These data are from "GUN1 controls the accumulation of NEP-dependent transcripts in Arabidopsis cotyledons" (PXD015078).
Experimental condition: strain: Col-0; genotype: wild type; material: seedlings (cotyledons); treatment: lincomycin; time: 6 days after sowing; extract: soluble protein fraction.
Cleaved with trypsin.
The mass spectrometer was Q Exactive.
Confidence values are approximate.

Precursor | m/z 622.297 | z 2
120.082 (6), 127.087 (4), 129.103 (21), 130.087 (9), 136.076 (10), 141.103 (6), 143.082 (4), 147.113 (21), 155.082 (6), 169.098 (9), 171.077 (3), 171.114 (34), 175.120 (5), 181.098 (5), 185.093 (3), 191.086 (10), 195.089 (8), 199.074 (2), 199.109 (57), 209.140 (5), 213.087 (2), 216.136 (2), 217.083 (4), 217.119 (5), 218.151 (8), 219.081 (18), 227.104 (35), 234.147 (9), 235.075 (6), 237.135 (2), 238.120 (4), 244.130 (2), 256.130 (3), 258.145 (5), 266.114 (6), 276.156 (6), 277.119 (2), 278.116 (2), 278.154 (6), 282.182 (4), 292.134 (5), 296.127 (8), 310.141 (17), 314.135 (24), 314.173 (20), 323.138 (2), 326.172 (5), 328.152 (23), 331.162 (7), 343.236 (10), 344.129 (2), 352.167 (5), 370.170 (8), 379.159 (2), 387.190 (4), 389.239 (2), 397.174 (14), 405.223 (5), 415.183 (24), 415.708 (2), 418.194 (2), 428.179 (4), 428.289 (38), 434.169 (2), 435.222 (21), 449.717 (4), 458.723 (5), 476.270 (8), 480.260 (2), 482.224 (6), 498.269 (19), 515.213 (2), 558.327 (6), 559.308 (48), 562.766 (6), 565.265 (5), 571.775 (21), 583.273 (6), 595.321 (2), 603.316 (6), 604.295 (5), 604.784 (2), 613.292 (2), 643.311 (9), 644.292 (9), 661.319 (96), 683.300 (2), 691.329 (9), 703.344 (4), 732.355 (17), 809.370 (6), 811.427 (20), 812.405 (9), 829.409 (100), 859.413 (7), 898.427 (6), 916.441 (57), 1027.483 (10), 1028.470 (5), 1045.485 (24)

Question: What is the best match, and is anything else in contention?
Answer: TPESPAPESNSK
Confidence: high

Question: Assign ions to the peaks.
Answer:
129.103 → y1-H2O
130.087 → y1-NH3
141.103 → internal-PA-CO
147.113 → y1
169.098 → internal-PA
171.114 → a2
181.098 → b2-H2O
185.093 → internal-SP
199.074 → internal-ES-H2O
199.109 → b2
216.136 → y2-H2O
217.083 → internal-ES
217.119 → y2-NH3
227.104 → internal-PE
234.147 → y2
238.120 → internal-SPA-H2O
256.130 → internal-SPA
296.127 → internal-PES-H2O
310.141 → b3-H2O
314.135 → internal-PES
328.152 → b3
331.162 → y6^2
387.190 → a4
397.174 → b4-H2O
415.183 → b4
418.194 → y4-NH3
428.179 → internal-PESN
435.222 → y4
449.717 → y9-H2O^2
458.723 → y9^2
482.224 → internal-PESPA
515.213 → internal-PESNS
562.766 → y11-H2O^2
565.265 → b6-H2O
571.775 → y11^2
583.273 → b6
613.292 → parent-H2O^2
643.311 → y6-H2O
644.292 → y6-NH3
661.319 → y6
732.355 → y7
809.370 → b8
829.409 → y8
898.427 → y9-H2O
916.441 → y9
1027.483 → y10-H2O
1045.485 → y10

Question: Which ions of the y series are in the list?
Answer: y1, y2, y4, y6, y7, y8, y9, y10 and y11.